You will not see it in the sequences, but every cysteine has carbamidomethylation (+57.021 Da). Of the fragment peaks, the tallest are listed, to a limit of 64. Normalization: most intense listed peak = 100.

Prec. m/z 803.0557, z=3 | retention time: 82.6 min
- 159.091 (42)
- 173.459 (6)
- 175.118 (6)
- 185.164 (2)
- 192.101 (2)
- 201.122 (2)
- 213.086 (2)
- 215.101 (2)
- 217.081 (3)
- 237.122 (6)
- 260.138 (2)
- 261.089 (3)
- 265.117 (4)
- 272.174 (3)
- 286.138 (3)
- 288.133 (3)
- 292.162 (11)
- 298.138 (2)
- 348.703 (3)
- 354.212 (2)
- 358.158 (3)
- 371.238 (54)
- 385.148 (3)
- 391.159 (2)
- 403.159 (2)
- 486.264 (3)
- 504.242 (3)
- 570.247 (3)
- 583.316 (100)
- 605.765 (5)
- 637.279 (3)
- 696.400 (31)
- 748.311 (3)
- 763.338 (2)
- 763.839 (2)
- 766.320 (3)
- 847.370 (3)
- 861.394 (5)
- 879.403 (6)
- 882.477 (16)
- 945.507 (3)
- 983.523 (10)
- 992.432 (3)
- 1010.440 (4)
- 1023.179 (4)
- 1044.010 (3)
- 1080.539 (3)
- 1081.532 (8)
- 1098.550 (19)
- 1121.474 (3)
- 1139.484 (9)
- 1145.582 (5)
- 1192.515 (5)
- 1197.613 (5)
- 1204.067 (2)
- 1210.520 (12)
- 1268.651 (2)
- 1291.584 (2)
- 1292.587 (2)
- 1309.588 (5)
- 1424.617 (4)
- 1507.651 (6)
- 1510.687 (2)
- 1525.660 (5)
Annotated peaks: [(583.316, "y_5"), (371.238, "y_3"), (159.091, "imm(W)"), (696.400, "y_6"), (1098.550, "y_9"), (882.477, "y_7"), (1210.520, "b_11"), (292.162, "y_5++"), (983.523, "y_8"), (1139.484, "b_10"), (1081.532, "y_9-NH3"), (879.403, "b_8"), (175.118, "y_1"), (237.122, "a_2"), (1507.651, "b_14-H2O"), (1309.588, "b_12"), (1525.660, "b_14"), (1192.515, "b_11-H2O"), (1197.613, "y_10"), (861.394, "b_8-H2O"), (1010.440, "b_9"), (265.117, "b_2"), (1424.617, "b_13"), (992.432, "b_9-H2O"), (288.133, "int TW"), (261.089, "int ME"), (1121.474, "b_10-H2O"), (486.264, "y_4"), (1080.539, "y_9-H2O"), (348.703, "y_6++"), (286.138, "int AVD"), (358.158, "int IDE"), (217.081, "int DT"), (504.242, "b_5-H2O"), (766.320, "b_7"), (637.279, "b_6"), (385.148, "int DTW-H2O"), (748.311, "b_7-H2O"), (260.138, "int TW-CO"), (1292.587, "b_12-H2O 13C"), (391.159, "b_4-H2O"), (215.101, "int VD"), (1291.584, "b_12-H2O"), (1268.651, "y_11"), (1204.067, "prec++"), (403.159, "int DTW"), (354.212, "y_3-NH3"), (201.122, "int SI"), (213.086, "int PD")]
First choice: YTGSIDELMEAVDTWIPDPVR - confident, 99%
Formula: C107H163N25O36S
Precursor mass error: +1.6 ppm
Backbone bonds with an ion: 15 of 20
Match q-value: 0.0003
Order not fixed by the main ion series: Y1-T2, G3-D6, P19-V20

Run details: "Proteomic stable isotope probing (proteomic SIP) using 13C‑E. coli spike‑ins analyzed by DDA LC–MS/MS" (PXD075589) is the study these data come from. Experimental condition: organism: mouse gut microbiome with Escherichia coli spike-in; material: feces peptides spiked with E. coli peptides; treatment: 13C-labeled E. coli peptide spike-in; dose: 50 atom% 13C. The enzyme used for digestion was trypsin. Which instrument and fragmentation? Orbitrap Fusion and HCD.